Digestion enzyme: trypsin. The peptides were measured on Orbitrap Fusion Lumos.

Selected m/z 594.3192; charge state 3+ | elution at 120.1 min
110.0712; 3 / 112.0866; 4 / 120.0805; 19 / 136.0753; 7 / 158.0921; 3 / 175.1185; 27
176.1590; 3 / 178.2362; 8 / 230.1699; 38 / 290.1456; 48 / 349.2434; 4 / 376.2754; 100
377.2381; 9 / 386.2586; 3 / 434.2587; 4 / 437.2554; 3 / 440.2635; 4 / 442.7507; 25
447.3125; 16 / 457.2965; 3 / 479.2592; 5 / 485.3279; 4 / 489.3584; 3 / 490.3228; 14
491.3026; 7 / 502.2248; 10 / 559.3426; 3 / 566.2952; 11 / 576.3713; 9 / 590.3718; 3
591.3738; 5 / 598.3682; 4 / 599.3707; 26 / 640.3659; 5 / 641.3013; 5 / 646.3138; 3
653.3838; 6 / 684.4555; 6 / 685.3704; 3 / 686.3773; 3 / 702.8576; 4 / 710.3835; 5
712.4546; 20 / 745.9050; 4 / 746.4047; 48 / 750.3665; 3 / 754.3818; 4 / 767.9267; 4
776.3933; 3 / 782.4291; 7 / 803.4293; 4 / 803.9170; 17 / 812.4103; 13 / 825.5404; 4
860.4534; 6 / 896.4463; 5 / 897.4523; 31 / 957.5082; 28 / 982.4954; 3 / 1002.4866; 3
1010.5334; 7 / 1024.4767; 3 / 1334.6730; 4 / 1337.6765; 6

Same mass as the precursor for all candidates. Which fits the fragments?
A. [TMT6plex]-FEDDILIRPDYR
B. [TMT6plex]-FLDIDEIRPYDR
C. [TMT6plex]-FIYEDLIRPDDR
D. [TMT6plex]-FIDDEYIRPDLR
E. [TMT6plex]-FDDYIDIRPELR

C ([TMT6plex]-FIYEDLIRPDDR). The counts of b and y ions that match are 4 for A, 8 for B, 15 for C, 6 for D and 4 for E.

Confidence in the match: 0.99
Fragment matches: 112.0866 immonium R-NH3, 120.0805 immonium F, 136.0753 immonium Y, 158.0921 y1-NH3, 175.1185 y1, 230.1699 cleaved tag, 290.1456 y2, 349.2434 a1, 377.2381 b1, 442.7507 y7(2+), 490.3228 b2, 502.2248 y4, 640.3659 b8(2+), 641.3013 y5-NH3, 646.3138 y10(2+), 653.3838 b3, 702.8576 y11(2+), 746.4047 b10(2+), 754.3818 y6-NH3, 782.4291 b4, 803.9170 b11(2+), 897.4523 b5, 982.4954 y8-NH3, 1010.5334 b6